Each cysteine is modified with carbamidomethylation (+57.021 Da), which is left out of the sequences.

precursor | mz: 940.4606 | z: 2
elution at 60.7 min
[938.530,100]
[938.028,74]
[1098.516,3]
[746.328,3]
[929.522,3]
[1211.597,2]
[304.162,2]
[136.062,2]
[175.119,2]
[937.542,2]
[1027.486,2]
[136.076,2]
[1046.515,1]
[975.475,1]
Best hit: YASYALIAAD(-h2o)NNVLDER
Match confidence: outside chance, 20%
Could also be: YASYALIAADNNVLD(-h2o)ER (outside chance, 20%)
Too few site-determining ions to place the modification firmly.
Observed mass: 1878.907 Da
Ion assignments for the leading candidate:
imm Y: 136.076
y1+: 175.119
y2+: 304.162
y9+: 1027.486
y10+: 1098.516
y11+: 1211.597

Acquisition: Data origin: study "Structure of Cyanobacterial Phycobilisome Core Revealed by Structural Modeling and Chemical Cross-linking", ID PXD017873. In terms of species, the sample is from Synechocystis sp. PCC 6803 substr. GT-S. Sample conditions: treatment: BS3 chemical cross-linking. The proteins were cleaved with trypsin. These spectra were measured on Q Exactive HF.